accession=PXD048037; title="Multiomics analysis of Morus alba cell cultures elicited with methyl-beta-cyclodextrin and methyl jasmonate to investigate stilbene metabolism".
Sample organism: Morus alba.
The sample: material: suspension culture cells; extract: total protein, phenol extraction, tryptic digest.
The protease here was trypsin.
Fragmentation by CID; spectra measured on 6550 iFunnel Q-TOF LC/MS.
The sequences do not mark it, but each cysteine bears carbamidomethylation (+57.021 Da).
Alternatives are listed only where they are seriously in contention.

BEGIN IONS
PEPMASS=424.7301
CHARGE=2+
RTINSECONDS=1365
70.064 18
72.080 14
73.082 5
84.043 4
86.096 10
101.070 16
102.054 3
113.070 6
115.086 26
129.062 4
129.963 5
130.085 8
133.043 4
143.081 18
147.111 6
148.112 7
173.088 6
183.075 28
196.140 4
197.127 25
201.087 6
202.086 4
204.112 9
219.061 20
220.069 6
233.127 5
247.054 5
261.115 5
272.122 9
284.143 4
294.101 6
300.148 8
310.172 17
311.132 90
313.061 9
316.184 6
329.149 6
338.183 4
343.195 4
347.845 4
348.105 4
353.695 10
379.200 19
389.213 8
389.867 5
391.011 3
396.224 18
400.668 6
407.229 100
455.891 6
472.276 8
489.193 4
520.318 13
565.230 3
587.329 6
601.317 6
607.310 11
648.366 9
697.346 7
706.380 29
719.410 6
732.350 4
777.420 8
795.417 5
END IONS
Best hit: EAQIPYK
Probability: 99%
Chemical formula: C39H61N9O12
Bond coverage: 6 of 6
Protein match: UspA domain-containing protein (L484_000044, W9SF43)
Protein positions: 153-159
Observed mass: 847.446 Da
Explained peaks:
147.111: y(1)
310.172: y(2)
407.229: y(3)
520.318: y(4)
648.366: y(5)
719.410: y(6)
201.087: b(2)
329.149: b(3)
130.085: y(1)-NH3
183.075: b(2)-H2O
311.132: b(3)-H2O
102.054: a(1)
70.064: imm P
84.043: imm E-H2O
86.096: imm L/I
101.070: imm Q